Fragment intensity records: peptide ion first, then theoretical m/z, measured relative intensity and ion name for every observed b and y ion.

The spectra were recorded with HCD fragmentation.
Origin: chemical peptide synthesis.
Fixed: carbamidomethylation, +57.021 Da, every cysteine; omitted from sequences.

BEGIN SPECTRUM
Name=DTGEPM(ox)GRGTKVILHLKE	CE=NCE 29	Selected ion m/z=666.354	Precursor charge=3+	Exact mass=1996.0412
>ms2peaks
m/z:148.0604, I:19, id:y1+
m/z:217.0819, I:38, id:b2+
m/z:274.1034, I:9, id:b3+
m/z:276.1554, I:36, id:y2+
m/z:389.2395, I:10, id:y3+
m/z:403.1460, I:19, id:b4+
m/z:526.2984, I:10, id:y4+
m/z:573.7640, I:8, id:b11++
m/z:623.2982, I:9, id:b12++
m/z:675.9144, I:3, id:y12++
m/z:679.8403, I:2, id:b13++
m/z:752.4665, I:9, id:y6+
m/z:797.9585, I:100, id:y14++
m/z:804.9117, I:13, id:b15++
m/z:851.5349, I:5, id:y7+
m/z:861.4538, I:15, id:b16++
m/z:862.4798, I:8, id:y15++
m/z:890.9905, I:48, id:y16++
m/z:1146.5208, I:3, id:b11+
END SPECTRUM

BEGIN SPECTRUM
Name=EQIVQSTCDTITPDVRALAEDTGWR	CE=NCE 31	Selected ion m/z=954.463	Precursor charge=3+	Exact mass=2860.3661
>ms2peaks
m/z:175.1190, I:27, id:y1+
m/z:258.1085, I:81, id:b2+
m/z:371.1925, I:63, id:b3+
m/z:470.2609, I:12, id:b4+
m/z:519.2674, I:55, id:y4+
m/z:637.3360, I:67, id:y11++
m/z:743.3759, I:38, id:y13++
m/z:793.8997, I:35, id:y14++
m/z:900.9656, I:40, id:y16++
m/z:922.4464, I:14, id:b16++
m/z:958.4791, I:15, id:y17++
m/z:1038.4944, I:23, id:y18++
m/z:1089.0182, I:35, id:y19++
m/z:1114.5468, I:11, id:b20++
m/z:1132.5342, I:100, id:y20++
m/z:1174.5963, I:19, id:y10+
m/z:1196.5635, I:82, id:y21++
m/z:1246.0978, I:61, id:y22++
m/z:1273.6648, I:20, id:y11+
m/z:1302.6398, I:32, id:y23++
END SPECTRUM

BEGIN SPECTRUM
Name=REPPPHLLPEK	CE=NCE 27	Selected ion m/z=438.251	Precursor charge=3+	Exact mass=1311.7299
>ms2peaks
m/z:147.1128, I:50, id:y1+
m/z:187.1077, I:2, id:y3++
m/z:192.1055, I:3, id:b3++
m/z:240.6319, I:38, id:b4++
m/z:276.1554, I:7, id:y2+
m/z:286.1510, I:21, id:b2+
m/z:289.1583, I:16, id:b5++
m/z:357.6877, I:100, id:b6++
m/z:373.2082, I:53, id:y3+
m/z:383.2037, I:56, id:b3+
m/z:414.2298, I:89, id:b7++
m/z:470.7718, I:61, id:b8++
m/z:480.2565, I:5, id:b4+
m/z:486.2922, I:27, id:y4+
m/z:577.3093, I:8, id:b5+
m/z:583.8195, I:40, id:b10++
m/z:599.3763, I:33, id:y5+
m/z:714.3682, I:7, id:b6+
m/z:736.4352, I:16, id:y6+
m/z:833.4880, I:6, id:y7+
m/z:940.5363, I:6, id:b8+
END SPECTRUM

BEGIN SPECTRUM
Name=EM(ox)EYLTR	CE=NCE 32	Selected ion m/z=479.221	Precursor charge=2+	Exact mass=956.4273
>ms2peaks
m/z:175.1190, I:20, id:y1+
m/z:276.1666, I:51, id:y2+
m/z:276.6606, I:1, id:y4++
m/z:277.0853, I:8, id:b2+
m/z:389.2507, I:67, id:y3+
m/z:406.1279, I:2, id:b3+
m/z:414.6996, I:3, id:y6++
m/z:552.3140, I:61, id:y4+
m/z:569.1912, I:1, id:b4+
m/z:681.3566, I:100, id:y5+
m/z:828.3920, I:2, id:y6+
END SPECTRUM

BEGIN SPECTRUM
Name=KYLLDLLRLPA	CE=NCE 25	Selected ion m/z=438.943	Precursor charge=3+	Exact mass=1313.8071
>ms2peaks
m/z:187.1077, I:38, id:y2+
m/z:285.1921, I:9, id:y5++
m/z:292.1656, I:3, id:b2+
m/z:300.1918, I:8, id:y3+
m/z:317.1840, I:4, id:b5++
m/z:341.7342, I:16, id:y6++
m/z:373.7260, I:1, id:b6++
m/z:399.2476, I:1, id:y7++
m/z:405.2496, I:20, id:b3+
m/z:456.2929, I:61, id:y4+
m/z:508.3186, I:46, id:b8++
m/z:518.3337, I:16, id:b4+
m/z:564.8606, I:91, id:b9++
m/z:569.3770, I:100, id:y5+
m/z:613.3870, I:1, id:b10++
m/z:633.3607, I:80, id:b5+
m/z:682.4610, I:21, id:y6+
m/z:746.4447, I:24, id:b6+
m/z:797.4880, I:9, id:y7+
m/z:910.5720, I:1, id:y8+
m/z:1015.6299, I:1, id:b8+
END SPECTRUM

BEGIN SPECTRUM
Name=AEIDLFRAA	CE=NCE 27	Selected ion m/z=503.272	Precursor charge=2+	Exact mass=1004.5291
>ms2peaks
m/z:161.0921, I:3, id:y2+
m/z:201.0870, I:72, id:b2+
m/z:289.1765, I:1, id:y5++
m/z:314.1711, I:6, id:b3+
m/z:317.1932, I:9, id:y3+
m/z:403.2320, I:11, id:y7++
m/z:423.2294, I:2, id:b7++
m/z:429.1980, I:10, id:b4+
m/z:458.7480, I:1, id:b8++
m/z:464.2616, I:34, id:y4+
m/z:542.2820, I:2, id:b5+
m/z:577.3456, I:39, id:y5+
m/z:692.3726, I:100, id:y6+
m/z:805.4567, I:86, id:y7+
m/z:845.4516, I:4, id:b7+
m/z:916.4887, I:4, id:b8+
m/z:934.4993, I:2, id:y8+
END SPECTRUM

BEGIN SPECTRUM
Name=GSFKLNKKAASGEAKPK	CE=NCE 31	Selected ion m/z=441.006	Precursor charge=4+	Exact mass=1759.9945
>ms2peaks
m/z:145.0608, I:21, id:b2+
m/z:147.1128, I:14, id:y1+
m/z:186.6339, I:2, id:y3++
m/z:222.1525, I:49, id:y4++
m/z:244.1656, I:100, id:y2+
m/z:286.6738, I:1, id:y5++
m/z:292.1292, I:1, id:b3+
m/z:315.1845, I:8, id:y6++
m/z:324.1792, I:3, id:b6++
m/z:329.5258, I:10, id:y10+++
m/z:349.2100, I:1, id:b10+++
m/z:358.7005, I:17, id:y7++
m/z:372.2242, I:3, id:y11+++
m/z:372.2605, I:19, id:y3+
m/z:378.2206, I:1, id:b11+++
m/z:388.2267, I:1, id:b7++
m/z:394.2191, I:9, id:y8++
m/z:397.2278, I:2, id:b12+++
m/z:410.2385, I:4, id:y12+++
m/z:420.2242, I:3, id:b4+
m/z:429.7376, I:20, id:y9++
m/z:440.2420, I:6, id:b13+++
m/z:443.2976, I:52, id:y4+
m/z:447.9331, I:14, id:y13+++
m/z:452.2742, I:15, id:b8++
m/z:487.7927, I:7, id:b9++
m/z:490.6315, I:24, id:y14+++
m/z:493.7851, I:13, id:y10++
m/z:523.3113, I:13, id:b10++
m/z:533.3082, I:12, id:b5+
m/z:538.9703, I:5, id:b16+++
m/z:539.6543, I:34, id:y15+++
m/z:557.8326, I:12, id:y11++
m/z:566.8273, I:9, id:b11++
m/z:568.6649, I:4, id:y16+++
m/z:572.3402, I:10, id:y5+
m/z:595.3380, I:22, id:b12++
m/z:614.8541, I:6, id:y12++
m/z:629.3617, I:14, id:y6+
m/z:647.3511, I:5, id:b6+
m/z:659.8593, I:16, id:b13++
m/z:671.3961, I:11, id:y13++
m/z:695.3779, I:8, id:b14++
m/z:716.3937, I:13, id:y7+
m/z:759.4254, I:3, id:b15++
m/z:775.4461, I:3, id:b7+
m/z:787.4308, I:4, id:y8+
m/z:858.4680, I:4, id:y9+
m/z:986.5629, I:1, id:y10+
m/z:1045.6152, I:1, id:b10+
END SPECTRUM